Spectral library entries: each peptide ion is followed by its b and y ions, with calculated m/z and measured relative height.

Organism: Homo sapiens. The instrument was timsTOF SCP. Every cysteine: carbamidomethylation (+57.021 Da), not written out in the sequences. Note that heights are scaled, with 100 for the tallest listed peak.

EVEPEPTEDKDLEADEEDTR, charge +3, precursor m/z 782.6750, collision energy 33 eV
229.1183; 29 (b2)
276.1666; 38 (y2)
358.1609; 61 (b3)
382.6565; 46 (y6(2+))
391.1936; 8 (y3)
418.1750; 33 (y7(2+))
482.6964; 30 (y8(2+))
520.2361; 24 (y4)
539.2384; 49 (y9(2+))
577.7642; 28 (b10(2+))
584.2562; 33 (b5)
649.2787; 19 (y5)
660.7993; 37 (y11(2+))
718.3128; 30 (y12(2+))
756.3410; 25 (b13(2+))
764.3057; 49 (y6)
782.8341; 32 (y13(2+))
833.3579; 16 (y14(2+))
835.3428; 44 (y7)
849.3730; 29 (b15(2+))
881.8843; 61 (y15(2+))
911.3993; 13 (b8)
946.4056; 41 (y16(2+))
964.3854; 32 (y8)
994.9320; 100 (y17(2+))
1035.9291; 46 (b18(2+))
1059.4532; 46 (y18(2+))
1077.4695; 20 (y9)
1192.4965; 31 (y10)
1320.5914; 14 (y11)

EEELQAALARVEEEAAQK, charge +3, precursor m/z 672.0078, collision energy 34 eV
259.0925; 66 (b2)
388.1350; 73 (b3)
417.2456; 45 (y4)
501.2191; 43 (b4)
530.2751; 68 (y9(2+))
546.2882; 83 (y5)
565.7936; 100 (y10(2+))
605.8250; 83 (b11(2+))
622.3357; 54 (y11(2+))
657.8542; 83 (y12(2+))
693.3728; 96 (y13(2+))
700.3148; 45 (b6)
757.4021; 80 (y14(2+))
771.3519; 38 (b7)
804.3734; 45 (y7)
813.9441; 55 (y15(2+))
878.4654; 65 (y16(2+))
942.9867; 59 (y17(2+))

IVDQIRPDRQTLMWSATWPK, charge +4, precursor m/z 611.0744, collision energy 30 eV
430.2449; 55 (y3)
602.3297; 43 (y5)
661.8624; 100 (b11(2+))
689.3617; 52 (y6)
718.4044; 85 (b12(2+))
783.9247; 48 (b13(2+))
1006.4815; 50 (y8)

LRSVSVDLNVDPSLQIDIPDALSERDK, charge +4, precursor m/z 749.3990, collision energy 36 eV
379.2138; 46 (b7(2+))
409.7220; 71 (y7(2+))
435.7558; 48 (b8(2+))
456.2929; 30 (b4)
492.7773; 25 (b9(2+))
515.7618; 62 (y9(2+))
542.3115; 61 (b10(2+))
543.3250; 24 (b5)
572.3038; 8 (y10(2+))
599.8250; 44 (b11(2+))
629.8173; 38 (y11(2+))
634.3155; 27 (y5)
642.3933; 39 (b6)
686.3594; 28 (y12(2+))
750.3887; 45 (y13(2+))
757.4203; 68 (b7)
806.9307; 44 (y14(2+))
818.4366; 37 (y7)
850.4467; 32 (y15(2+))
870.5043; 31 (b8)
898.9731; 100 (y16(2+))
956.4866; 42 (y17(2+))
984.5472; 8 (b9)
1030.5164; 22 (y9)
1063.0422; 26 (y19(2+))
1198.6426; 16 (b11)
1258.6273; 12 (y11)

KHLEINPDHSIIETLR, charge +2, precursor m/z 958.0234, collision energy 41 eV
518.2933; 100 (y4)
735.4148; 46 (b6)
744.4614; 75 (y6)
947.4945; 89 (b8)
968.5524; 31 (y8)
1171.5854; 46 (b10)
1180.6321; 91 (y10)
1294.6750; 71 (y11)

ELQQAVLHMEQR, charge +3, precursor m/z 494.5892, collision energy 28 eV
243.1339; 24 (b2)
303.1775; 34 (y2)
350.6634; 100 (y5(2+))
407.2054; 87 (y6(2+))
432.2201; 36 (y3)
456.7396; 66 (y7(2+))
492.2582; 59 (y8(2+))
499.2511; 52 (b4)
556.2875; 50 (y9(2+))
563.2606; 75 (y4)
570.2882; 4 (b5)
590.2950; 45 (b10(2+))
654.3243; 37 (b11(2+))
676.8588; 53 (y11(2+))
700.3195; 50 (y5)
813.4036; 24 (y6)
912.4720; 39 (y7)
983.5091; 46 (y8)
1111.5677; 20 (y9)

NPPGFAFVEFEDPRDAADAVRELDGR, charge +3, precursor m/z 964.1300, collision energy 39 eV
309.1557; 83 (b3)
586.8046; 78 (y11(2+))
644.3180; 73 (y12(2+))
770.8950; 45 (y14(2+))
830.4196; 100 (b8)
915.5007; 80 (y8)
959.4622; 80 (b9)
966.4639; 29 (y17(2+))
1330.1248; 73 (b24(2+))
1350.6001; 36 (b12)

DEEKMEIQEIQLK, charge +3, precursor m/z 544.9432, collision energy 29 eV
260.1969; 45 (y2)
374.1194; 75 (b3)
381.6524; 49 (b6(2+))
388.2554; 90 (y3)
501.3395; 100 (y4)
502.2237; 74 (b8(2+))
630.3821; 30 (y5)
633.2549; 59 (b5)
694.8763; 70 (y11(2+))
758.4407; 48 (y6)
762.2974; 70 (b6)
1131.6078; 28 (y9)

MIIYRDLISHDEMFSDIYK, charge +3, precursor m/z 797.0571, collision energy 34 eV
245.1318; 44 (b2)
310.1761; 56 (y2)
396.7073; 95 (b6(2+))
423.2602; 78 (y3)
625.3192; 48 (y5)
679.3503; 64 (b11(2+))
772.3876; 100 (y6)
792.4073; 51 (b6)
903.4280; 35 (y7)
934.9460; 51 (y15(2+))
983.9555; 65 (b16(2+))
1016.4777; 69 (y16(2+))
1018.5754; 71 (b8)
1032.4707; 27 (y8)
1040.4976; 16 (b17(2+))
1147.4976; 52 (y9)

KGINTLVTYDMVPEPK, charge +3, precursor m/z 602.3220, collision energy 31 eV
244.1656; 62 (y2)
299.2078; 58 (b3)
413.2507; 52 (b4)
414.2529; 80 (b8(2+))
470.2609; 92 (y4)
514.2984; 51 (b5)
540.2575; 68 (y9(2+))
569.3293; 39 (y5)
627.3824; 100 (b6)
700.3698; 73 (y6)
726.4509; 79 (b7)
815.3968; 59 (y7)
827.4985; 41 (b8)
978.4601; 35 (y8)
1079.5078; 35 (y9)
1105.5887; 31 (b10)
1335.6978; 14 (b12)

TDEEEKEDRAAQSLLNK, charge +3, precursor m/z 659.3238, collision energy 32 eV
217.0819; 42 (b2)
261.1557; 54 (y2)
346.1245; 59 (b3)
374.2398; 48 (y3)
475.1671; 72 (b4)
500.7986; 76 (y9(2+))
558.3120; 75 (y10(2+))
566.7413; 48 (b9(2+))
574.3559; 54 (y5)
604.2097; 34 (b5)
622.8333; 50 (y11(2+))
686.8808; 63 (y12(2+))
702.4145; 59 (y6)
732.3046; 44 (b6)
745.3237; 72 (b13(2+))
751.4021; 100 (y13(2+))
773.4516; 30 (y7)
801.8657; 81 (b14(2+))
815.9234; 58 (y14(2+))
844.4887; 60 (y8)
858.4078; 37 (b15(2+))
861.3472; 57 (b7)
880.4447; 85 (y15(2+))
915.4292; 66 (b16(2+))
937.9581; 30 (y16(2+))
1132.4753; 32 (b9)

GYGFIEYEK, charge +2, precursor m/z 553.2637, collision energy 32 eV
221.0921; 48 (b2)
276.1554; 40 (y2)
278.1135; 54 (b3)
425.1819; 82 (b4)
439.2187; 71 (y3)
568.2613; 100 (y4)
667.3086; 22 (b6)
681.3454; 96 (y5)
828.4138; 30 (y6)
885.4352; 100 (y7)
1048.4985; 12 (y8)

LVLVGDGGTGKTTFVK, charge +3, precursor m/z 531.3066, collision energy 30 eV
393.2496; 42 (y3)
482.3337; 61 (b5)
498.2797; 93 (y10(2+))
584.3038; 100 (y12(2+))
595.3450; 50 (y5)
633.8381; 61 (y13(2+))
690.3801; 71 (y14(2+))
881.5091; 46 (y8)
995.5520; 39 (y10)
997.5677; 34 (b11)

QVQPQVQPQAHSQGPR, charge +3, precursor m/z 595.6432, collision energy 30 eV
356.1928; 100 (b3)
376.6935; 57 (y7(2+))
489.2492; 47 (y9(2+))
544.2838; 79 (y5)
602.8127; 53 (y11(2+))
680.3726; 26 (b6)
681.3427; 78 (y6)
715.3684; 53 (y13(2+))
752.3798; 48 (y7)
880.4384; 44 (y8)
977.4911; 40 (y9)
1204.6182; 92 (y11)